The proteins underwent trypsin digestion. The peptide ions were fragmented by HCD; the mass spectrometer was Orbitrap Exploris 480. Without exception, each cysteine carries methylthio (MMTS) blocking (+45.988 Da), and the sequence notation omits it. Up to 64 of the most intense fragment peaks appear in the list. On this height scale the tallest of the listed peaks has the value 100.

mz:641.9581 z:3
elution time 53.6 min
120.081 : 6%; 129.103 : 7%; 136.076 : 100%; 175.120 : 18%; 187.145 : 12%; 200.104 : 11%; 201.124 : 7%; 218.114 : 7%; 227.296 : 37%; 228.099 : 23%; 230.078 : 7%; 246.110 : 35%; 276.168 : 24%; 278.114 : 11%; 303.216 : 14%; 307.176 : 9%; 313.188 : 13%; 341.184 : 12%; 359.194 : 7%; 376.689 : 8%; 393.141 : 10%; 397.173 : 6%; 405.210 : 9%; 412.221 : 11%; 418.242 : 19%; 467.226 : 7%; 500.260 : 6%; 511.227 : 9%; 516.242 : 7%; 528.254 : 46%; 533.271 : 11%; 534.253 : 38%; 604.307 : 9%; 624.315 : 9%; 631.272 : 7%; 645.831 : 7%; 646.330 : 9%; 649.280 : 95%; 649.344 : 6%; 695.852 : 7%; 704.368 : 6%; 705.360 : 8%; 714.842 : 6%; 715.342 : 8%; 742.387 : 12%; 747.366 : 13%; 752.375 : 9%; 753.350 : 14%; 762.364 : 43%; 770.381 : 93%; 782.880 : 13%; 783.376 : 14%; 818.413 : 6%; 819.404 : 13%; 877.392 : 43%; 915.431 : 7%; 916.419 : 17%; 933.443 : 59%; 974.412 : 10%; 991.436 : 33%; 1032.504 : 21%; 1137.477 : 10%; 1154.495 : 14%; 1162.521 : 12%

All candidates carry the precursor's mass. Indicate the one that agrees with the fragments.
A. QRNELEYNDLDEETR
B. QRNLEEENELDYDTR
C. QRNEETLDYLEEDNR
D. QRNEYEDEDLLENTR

A; QRNELEYNDLDEETR.

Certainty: 99%
Identified fragments: {"136.08": "imm Y", "175.12": "y1", "230.08": "ND internal", "276.17": "y2", "278.11": "YN internal", "376.69": "b6-H2O++", "393.14": "YND internal", "405.21": "y3", "467.23": "b7++", "500.26": "a4", "511.23": "b4-NH3", "516.24": "y4-H2O", "528.25": "b4", "534.25": "y4", "624.32": "b5-NH3", "631.27": "y5-H2O", "649.28": "y5", "742.39": "a6", "752.38": "b6-H2O", "753.35": "b6-NH3", "762.36": "y6", "770.38": "b6", "877.39": "y7", "915.43": "b7-H2O", "916.42": "b7-NH3", "933.44": "b7", "974.41": "y8-NH3", "991.44": "y8", "1137.48": "y9-NH3", "1154.50": "y9", "1162.52": "b9"}